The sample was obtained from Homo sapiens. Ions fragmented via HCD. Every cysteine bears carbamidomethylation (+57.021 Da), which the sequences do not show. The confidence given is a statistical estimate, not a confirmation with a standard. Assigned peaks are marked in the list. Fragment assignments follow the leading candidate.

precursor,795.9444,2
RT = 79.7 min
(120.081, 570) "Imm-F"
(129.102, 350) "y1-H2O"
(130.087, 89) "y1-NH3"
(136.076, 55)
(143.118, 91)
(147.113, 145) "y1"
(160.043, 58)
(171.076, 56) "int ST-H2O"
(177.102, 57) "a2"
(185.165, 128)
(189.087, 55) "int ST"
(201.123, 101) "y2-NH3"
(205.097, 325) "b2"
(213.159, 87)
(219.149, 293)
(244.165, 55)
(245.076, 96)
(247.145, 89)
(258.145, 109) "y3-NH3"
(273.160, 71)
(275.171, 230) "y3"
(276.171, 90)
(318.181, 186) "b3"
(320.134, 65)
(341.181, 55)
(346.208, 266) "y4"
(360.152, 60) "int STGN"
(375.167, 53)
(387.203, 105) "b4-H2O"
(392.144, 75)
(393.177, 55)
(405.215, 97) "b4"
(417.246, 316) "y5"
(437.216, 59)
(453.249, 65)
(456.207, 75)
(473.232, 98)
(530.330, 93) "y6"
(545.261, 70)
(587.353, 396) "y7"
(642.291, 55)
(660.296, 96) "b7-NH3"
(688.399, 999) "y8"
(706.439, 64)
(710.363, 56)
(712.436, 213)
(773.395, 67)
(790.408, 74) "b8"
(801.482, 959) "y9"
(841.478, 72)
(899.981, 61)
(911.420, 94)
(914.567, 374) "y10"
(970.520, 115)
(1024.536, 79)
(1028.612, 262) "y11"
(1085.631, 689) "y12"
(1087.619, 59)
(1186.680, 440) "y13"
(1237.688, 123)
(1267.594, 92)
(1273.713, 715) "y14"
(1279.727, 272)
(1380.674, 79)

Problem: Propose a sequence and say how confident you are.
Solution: FGISTGNLITGLAAGAK
ID confidence: confident

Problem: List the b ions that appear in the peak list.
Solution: b2, b3, b4 and b8.

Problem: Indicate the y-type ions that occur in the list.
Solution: y1, y3, y4, y5, y6, y7, y8, y9, y10, y11, y12, y13 and y14.